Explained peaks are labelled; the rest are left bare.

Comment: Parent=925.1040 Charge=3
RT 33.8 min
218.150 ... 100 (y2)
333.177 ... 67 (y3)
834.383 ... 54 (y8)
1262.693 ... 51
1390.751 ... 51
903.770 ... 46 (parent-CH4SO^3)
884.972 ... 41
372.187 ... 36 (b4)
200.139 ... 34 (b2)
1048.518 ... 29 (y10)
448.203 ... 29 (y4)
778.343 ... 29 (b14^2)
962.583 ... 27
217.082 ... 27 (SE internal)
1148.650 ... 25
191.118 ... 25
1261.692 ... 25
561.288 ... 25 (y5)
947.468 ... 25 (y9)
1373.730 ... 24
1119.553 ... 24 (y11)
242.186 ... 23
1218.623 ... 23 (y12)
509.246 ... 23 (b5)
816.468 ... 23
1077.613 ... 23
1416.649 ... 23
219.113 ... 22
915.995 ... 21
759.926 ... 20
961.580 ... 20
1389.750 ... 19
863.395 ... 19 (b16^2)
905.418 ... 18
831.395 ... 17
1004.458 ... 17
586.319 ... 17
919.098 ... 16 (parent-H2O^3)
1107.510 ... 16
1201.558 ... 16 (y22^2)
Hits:
1) AKGDHEEADRIM[Oxidation]ADVATLGSELDDAK (prob. 90%)
Modifications: oxidation on M12
Calculated monoisotopic mass: 2772.2872 Da
Source protein: Serine--tRNA ligase (serS, B6ENN5)
Species: Aliivibrio salmonicida
Measured neutral mass: 2772.290 Da
Order not fixed by the main ion series: A1-K2, G3-D4, E6-D14, G19-E21, A25-K26

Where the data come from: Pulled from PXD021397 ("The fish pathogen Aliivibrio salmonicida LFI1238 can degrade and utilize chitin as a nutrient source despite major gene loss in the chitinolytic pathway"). The sample was prepared from Aliivibrio salmonicida LFI1238. Sample conditions: strain: LFI1238; medium: minimal medium with 1% beta-chitin as sole carbon source; time: mid-exponential phase. Digestion enzyme: trypsin. Instrument: Q Exactive (fragmentation by HCD).